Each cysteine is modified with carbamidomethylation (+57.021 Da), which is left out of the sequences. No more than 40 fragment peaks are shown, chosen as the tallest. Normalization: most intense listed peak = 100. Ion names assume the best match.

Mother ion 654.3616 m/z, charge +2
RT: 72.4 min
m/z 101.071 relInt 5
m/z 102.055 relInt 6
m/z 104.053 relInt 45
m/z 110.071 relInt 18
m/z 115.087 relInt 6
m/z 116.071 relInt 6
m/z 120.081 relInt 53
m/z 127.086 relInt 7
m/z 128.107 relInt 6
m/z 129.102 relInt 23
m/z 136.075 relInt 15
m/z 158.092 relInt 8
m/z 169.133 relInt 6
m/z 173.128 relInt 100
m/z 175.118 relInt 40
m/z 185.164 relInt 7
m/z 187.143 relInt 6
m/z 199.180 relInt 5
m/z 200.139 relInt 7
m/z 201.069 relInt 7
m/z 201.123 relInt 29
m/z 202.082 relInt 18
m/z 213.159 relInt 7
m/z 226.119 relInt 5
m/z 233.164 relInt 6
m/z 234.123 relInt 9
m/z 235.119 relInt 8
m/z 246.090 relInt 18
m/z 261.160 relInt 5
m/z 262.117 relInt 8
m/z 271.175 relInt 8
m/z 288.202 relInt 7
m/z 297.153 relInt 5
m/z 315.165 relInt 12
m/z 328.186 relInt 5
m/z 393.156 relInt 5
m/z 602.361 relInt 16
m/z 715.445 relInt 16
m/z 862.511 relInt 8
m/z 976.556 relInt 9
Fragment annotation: 173.128 is a2; 120.081 is F immonium; 104.053 is M immonium; 175.118 is y1; 201.123 is b2; 202.082 is internal SN; 246.090 is internal MN; 602.361 is y5; 715.445 is y6; 315.165 is internal LSN; 976.556 is y8; 234.123 is internal NF-CO; 271.175 is y2-NH3; 262.117 is internal NF; 158.092 is y1-NH3; 862.511 is y7; 288.202 is y2; 233.164 is internal FL-CO; 297.153 is internal LSN-H2O; 261.160 is internal FL; 393.156 is internal MNF
Ranked matches:
  SLMNFLSNILR (99%)
Modified residues: none; Formula: C58H98N16O16S; Theoretical neutral mass: 1306.7067 Da; Precursor mass error: +1.5 ppm; Explained intensity: 73%; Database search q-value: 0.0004; Observed mass: 1306.709 Da; Residues whose order the peaks leave open: S1-L2, S7-I9

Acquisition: The digest was prepared with trypsin. Fragmentation = HCD.